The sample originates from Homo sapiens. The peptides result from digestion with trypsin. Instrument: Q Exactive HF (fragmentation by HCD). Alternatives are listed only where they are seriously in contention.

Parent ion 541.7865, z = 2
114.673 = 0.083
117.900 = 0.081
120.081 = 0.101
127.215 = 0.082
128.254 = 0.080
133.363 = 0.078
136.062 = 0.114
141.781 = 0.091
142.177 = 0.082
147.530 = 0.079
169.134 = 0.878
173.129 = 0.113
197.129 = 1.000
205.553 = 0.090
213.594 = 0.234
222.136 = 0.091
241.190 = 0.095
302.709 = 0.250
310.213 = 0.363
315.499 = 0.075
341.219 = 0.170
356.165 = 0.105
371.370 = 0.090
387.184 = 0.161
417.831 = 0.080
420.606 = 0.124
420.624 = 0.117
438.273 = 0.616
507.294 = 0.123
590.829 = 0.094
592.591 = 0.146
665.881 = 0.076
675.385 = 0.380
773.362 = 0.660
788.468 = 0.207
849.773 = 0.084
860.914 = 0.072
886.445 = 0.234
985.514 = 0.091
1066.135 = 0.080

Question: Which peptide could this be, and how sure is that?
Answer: {"PVLPAS(+79.97)PPPK": "99%"}

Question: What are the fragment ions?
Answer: 169.134 is a2 | 197.129 is b2 | 310.213 is b3 | 341.219 is y3 | 387.184 is y7++ | 438.273 is y4 | 507.294 is y5-H3PO4 | 675.385 is y7-H3PO4 | 773.362 is y7 | 788.468 is y8-H3PO4 | 886.445 is y8 | 985.514 is y9

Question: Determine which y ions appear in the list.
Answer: y3, y4, y7, y8 and y9.